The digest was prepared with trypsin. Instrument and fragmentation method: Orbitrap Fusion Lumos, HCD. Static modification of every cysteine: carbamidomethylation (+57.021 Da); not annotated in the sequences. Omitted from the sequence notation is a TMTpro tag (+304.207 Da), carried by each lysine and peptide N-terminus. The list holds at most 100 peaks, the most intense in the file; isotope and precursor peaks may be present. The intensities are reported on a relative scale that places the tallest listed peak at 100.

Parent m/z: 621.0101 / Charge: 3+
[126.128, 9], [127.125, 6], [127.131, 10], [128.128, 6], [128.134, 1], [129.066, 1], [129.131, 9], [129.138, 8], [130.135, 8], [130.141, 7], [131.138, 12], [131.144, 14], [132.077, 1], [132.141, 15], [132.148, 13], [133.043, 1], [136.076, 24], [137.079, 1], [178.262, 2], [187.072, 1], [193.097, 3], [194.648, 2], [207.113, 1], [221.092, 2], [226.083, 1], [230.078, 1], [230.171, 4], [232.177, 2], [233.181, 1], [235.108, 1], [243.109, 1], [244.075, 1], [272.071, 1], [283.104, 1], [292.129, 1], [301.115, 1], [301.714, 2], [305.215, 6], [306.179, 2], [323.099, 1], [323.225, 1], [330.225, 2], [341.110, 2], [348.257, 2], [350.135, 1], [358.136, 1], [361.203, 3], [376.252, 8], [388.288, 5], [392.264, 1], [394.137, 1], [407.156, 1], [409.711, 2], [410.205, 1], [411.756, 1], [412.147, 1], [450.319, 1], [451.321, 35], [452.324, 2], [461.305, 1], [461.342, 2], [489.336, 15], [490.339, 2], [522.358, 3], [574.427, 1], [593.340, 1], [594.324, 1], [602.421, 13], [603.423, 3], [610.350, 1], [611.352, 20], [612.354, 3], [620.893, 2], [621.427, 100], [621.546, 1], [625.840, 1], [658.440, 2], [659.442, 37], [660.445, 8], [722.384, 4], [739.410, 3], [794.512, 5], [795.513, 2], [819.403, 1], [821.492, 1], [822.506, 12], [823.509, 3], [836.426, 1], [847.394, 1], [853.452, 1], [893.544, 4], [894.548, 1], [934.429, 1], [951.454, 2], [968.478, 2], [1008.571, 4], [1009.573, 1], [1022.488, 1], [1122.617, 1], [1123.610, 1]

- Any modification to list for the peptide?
  No modifications to list.

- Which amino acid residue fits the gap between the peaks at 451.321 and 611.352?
  Observed difference: 160.031. Matching residue: cysteine (C) with carbamidomethylation. Residue mass: 160.031.

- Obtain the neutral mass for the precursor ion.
  1860.008 Da, the result of (m/z minus 1.00728) times 3.

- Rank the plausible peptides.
  ALLGYADNQCK
Certainty: 99%

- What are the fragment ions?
  126.128 (reporter) | 127.125 (reporter) | 127.131 (reporter) | 128.128 (reporter) | 128.134 (reporter) | 129.131 (reporter) | 129.138 (reporter) | 130.135 (reporter) | 130.141 (reporter) | 131.138 (reporter) | 131.144 (reporter) | 132.141 (reporter) | 132.148 (reporter) | 133.043 (imm. C(cam)) | 136.076 (imm. Y) | 137.079 (imm. Y 13C) | 187.072 (int AD) | 193.097 (int GY-CO) | 207.113 (int YA-CO) | 221.092 (int GY) | 230.078 (int DN) | 235.108 (int YA) | 243.109 (int NQ) | 292.129 (int GYA) | 301.115 (int ADN) | 305.215 (cleaved tag) | 306.179 (y2²⁺) | 348.257 (a1) | 350.135 (int YAD) | 358.136 (int DNQ) | 376.252 (b1) | 407.156 (int GYAD) | 451.321 (y1) | 452.324 (y1 13C) | 461.342 (a2) | 489.336 (b2) | 490.339 (b2 13C) | 574.427 (a3) | 593.340 (y2-H2O) | 594.324 (y2-NH3) | 602.421 (b3) | 603.423 (b3 13C) | 611.352 (y2) | 612.354 (y2 13C) | 659.442 (b4) | 660.445 (b4 13C) | 722.384 (y3-NH3) | 739.410 (y3) | 794.512 (a5) | 795.513 (a5 13C) | 822.506 (b5) | 823.509 (b5 13C) | 836.426 (y4-NH3) | 853.452 (y4) | 893.544 (b6) | 894.548 (b6 13C) | 951.454 (y5-NH3) | 968.478 (y5) | 1008.571 (b7) | 1009.573 (b7 13C) | 1022.488 (y6-NH3) | 1122.617 (b8)

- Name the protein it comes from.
  Glyoxalase domain-containing protein 4 (Glod4, Q9CPV4), residues 173 to 183.

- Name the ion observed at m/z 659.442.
  What appears at m/z 659.442 is b4, namely the first 4 residues (ALLG), charge 1+.

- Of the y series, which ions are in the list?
  y1, y2, y3, y4 and y5.